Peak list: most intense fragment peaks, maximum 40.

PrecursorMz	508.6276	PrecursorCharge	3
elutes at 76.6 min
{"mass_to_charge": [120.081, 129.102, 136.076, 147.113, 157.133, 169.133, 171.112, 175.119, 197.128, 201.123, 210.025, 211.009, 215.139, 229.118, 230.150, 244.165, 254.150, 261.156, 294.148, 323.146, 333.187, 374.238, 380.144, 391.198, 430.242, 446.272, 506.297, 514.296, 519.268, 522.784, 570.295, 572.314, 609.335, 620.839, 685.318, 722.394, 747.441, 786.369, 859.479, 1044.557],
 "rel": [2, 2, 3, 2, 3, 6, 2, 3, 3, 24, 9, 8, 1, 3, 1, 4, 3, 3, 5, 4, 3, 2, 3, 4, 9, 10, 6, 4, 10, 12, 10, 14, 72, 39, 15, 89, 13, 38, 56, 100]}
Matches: {"LGLPVGQHIYLSAR": "very high"}
Modifications: none | Theoretical neutral mass: 1522.8620 Da | Error: -0.7 ppm | Intensity explained: 62% | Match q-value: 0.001 | From protein: NADH-cytochrome b5 reductase 3 (CYB5R3, P00387) | Residues: 71-84 | Species: Homo sapiens | Measured neutral mass: 1522.861 Da | Residues whose order the peaks leave open: L1-G2, G6-Q7, H8-I9, S12-A13
What each peak is:
136.08: Y immonium
169.13: internal PV-CO
171.11: b2
175.12: y1
197.13: internal PV
201.12: internal LS
254.15: internal PVG
323.15: internal GQH
333.19: y3
430.24: y7²⁺
446.27: y4
519.27: internal PVGQH
522.78: y9²⁺
572.31: y10²⁺
609.34: y5
620.84: y11²⁺
859.48: y7
1044.56: y9

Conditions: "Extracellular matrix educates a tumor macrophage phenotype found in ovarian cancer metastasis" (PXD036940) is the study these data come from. Organism(s): Homo sapiens. Conditions of this sample: clinical group: ovarian cancer metastasis; extract: ECM enrichment, urea solubilization, trypsin digest. Proteolysis was carried out with trypsin. Instrument used: Q Exactive.